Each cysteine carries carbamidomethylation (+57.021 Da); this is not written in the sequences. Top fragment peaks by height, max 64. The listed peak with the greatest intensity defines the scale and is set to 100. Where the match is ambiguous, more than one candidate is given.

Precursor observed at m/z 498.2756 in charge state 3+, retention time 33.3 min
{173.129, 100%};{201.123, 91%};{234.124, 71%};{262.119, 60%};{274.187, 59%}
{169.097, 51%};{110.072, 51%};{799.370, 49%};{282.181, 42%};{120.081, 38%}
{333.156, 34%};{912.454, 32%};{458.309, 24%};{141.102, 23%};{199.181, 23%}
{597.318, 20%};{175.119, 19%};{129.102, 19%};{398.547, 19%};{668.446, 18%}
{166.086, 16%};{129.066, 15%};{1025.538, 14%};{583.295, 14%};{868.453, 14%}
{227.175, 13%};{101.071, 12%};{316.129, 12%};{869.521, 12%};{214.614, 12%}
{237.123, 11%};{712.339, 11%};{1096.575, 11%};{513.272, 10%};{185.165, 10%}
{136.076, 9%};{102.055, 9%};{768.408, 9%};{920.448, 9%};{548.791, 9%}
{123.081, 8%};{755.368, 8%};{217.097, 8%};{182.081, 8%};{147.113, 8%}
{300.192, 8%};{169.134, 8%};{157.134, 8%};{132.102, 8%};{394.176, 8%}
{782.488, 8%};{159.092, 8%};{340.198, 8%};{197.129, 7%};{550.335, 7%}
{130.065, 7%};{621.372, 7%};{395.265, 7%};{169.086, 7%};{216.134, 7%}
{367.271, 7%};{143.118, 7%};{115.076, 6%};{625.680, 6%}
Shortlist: {"SLVPALISEGHDVR": 0.50, "SLVPALLSEGHDVR": 0.50}
The I/L forms fit the peaks equally well.
Neutral mass: 1491.805 Da
Peak assignments, assuming the first: 175.12 = y1 +R; 274.19 = y2 +V; 583.30 = y5 +GHD; 712.34 = y6 +E; 799.37 = y7 +S; 912.45 = y8 +I; 1025.54 = y9 +L; 513.27 = y9++; 1096.58 = y10 +A; 548.79 = y10++; 597.32 = y11++ +P; 398.55 = y11+++; 201.12 = b2 +SL; 300.19 = b3 +V; 282.18 = b3-H2O; 173.13 = a2; 141.10 = internal PA-CO; 169.10 = internal PA; 169.13 = internal VP-CO; 197.13 = internal VP; 199.18 = internal LI-CO; 227.18 = internal LI; 395.27 = internal PALI; 102.06 = immonium E; 110.07 = immonium H

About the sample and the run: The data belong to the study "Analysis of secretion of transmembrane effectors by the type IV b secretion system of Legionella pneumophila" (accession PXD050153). Taxon: Legionella pneumophila. Enzymatic digestion was performed using trypsin. Acquired on Q Exactive with HCD.